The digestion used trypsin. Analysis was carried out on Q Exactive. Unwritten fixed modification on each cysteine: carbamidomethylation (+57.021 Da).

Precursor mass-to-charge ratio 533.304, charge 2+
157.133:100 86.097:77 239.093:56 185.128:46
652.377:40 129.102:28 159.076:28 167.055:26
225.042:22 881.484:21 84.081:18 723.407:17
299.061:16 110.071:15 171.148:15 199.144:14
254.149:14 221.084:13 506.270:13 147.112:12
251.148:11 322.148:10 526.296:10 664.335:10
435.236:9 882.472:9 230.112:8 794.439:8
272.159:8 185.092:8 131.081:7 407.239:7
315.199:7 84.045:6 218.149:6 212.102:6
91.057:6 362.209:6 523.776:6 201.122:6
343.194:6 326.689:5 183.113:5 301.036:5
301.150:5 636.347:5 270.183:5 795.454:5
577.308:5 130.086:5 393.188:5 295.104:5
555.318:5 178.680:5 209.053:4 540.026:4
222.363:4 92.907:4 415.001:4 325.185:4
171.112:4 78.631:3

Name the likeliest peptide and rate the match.
ALSAAPSHIAK [high]

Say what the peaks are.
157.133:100 [a2] 86.097:77 [immonium L/I] 239.093:56 [none] 185.128:46 [b2]
652.377:40 [y6] 129.102:28 [y1-18] 159.076:28 [internal SA] 167.055:26 [none]
225.042:22 [none] 881.484:21 [y9] 84.081:18 [immonium K-17] 723.407:17 [y7]
299.061:16 [none] 110.071:15 [immonium H] 171.148:15 [none] 199.144:14 [none]
254.149:14 [b3-18] 221.084:13 [none] 506.270:13 [internal PSHIA] 147.112:12 [y1]
251.148:11 [internal HI] 322.148:10 [internal PSH] 526.296:10 [none] 664.335:10 [none]
435.236:9 [none] 882.472:9 [none] 230.112:8 [internal SAA] 794.439:8 [y8]
272.159:8 [b3] 185.092:8 [internal PS] 131.081:7 [internal SA-28] 407.239:7 [none]
315.199:7 [a4] 84.045:6 [none] 218.149:6 [y2] 212.102:6 [internal SAA-18]
91.057:6 [none] 362.209:6 [y7(2+)] 523.776:6 [none] 201.122:6 [y2-17]
343.194:6 [b4] 326.689:5 [y6(2+)] 183.113:5 [none] 301.036:5 [none]
301.150:5 [none] 636.347:5 [none] 270.183:5 [none] 795.454:5 [none]
577.308:5 [none] 130.086:5 [y1-17] 393.188:5 [internal APSH] 295.104:5 [none]
555.318:5 [y5] 178.680:5 [none] 209.053:4 [none] 540.026:4 [none]
222.363:4 [none] 92.907:4 [none] 415.001:4 [none] 325.185:4 [b4-18]
171.112:4 [none] 78.631:3 [none]

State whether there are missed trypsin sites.
No, none.

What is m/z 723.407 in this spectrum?
m/z 723.407 represents y7, namely the last 7 residues (APSHIAK), charge 1+.